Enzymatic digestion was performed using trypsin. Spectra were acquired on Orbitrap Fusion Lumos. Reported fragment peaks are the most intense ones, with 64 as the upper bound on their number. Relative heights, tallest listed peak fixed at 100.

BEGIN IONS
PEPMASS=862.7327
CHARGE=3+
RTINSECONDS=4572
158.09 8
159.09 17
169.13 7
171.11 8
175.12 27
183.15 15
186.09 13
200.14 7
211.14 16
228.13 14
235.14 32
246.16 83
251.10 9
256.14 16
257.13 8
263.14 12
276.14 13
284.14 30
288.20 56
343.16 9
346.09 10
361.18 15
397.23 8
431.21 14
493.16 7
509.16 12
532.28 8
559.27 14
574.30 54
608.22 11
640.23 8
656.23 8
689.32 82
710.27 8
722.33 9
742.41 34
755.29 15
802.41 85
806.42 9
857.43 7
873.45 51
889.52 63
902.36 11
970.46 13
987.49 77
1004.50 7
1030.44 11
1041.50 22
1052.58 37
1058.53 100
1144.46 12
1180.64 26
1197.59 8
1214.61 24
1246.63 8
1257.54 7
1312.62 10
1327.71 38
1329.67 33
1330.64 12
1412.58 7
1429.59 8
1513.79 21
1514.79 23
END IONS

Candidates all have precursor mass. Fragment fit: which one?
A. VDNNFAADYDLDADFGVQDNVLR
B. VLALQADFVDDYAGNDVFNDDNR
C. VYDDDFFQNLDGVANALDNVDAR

C fits best. Matched b and y ion counts: 2 for A, 1 for B and 17 for C.

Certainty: high, 99%
Fragment matches:
y1 +R 175.12
y2 +A 246.16
y3 +D 361.18
y5 +NV 574.30
y6 +D 689.32
y7 +L 802.41
y8 +A 873.45
y9 +N 987.49
y10 +A 1058.53
y12 +GV 1214.61
b2 +VY 263.14
b5 +DDD 608.22
b6 +F 755.29
b7 +F 902.36
b9 +QN 1144.46
b10 +L 1257.54
b12 +DG 1429.59
y1-17 158.09
y9-17 970.46
y10-17 1041.50
y12-17 1197.59
y13-17 1312.62
b12-17 1412.58
a2 235.14
VA internal 171.11
AN internal 186.09
NL-28 internal 200.14
NL internal 228.13
ANA internal 257.13
FQ internal 276.14
NLD internal 343.16
DDD internal 346.09
DDDF internal 493.16
YDDD internal 509.16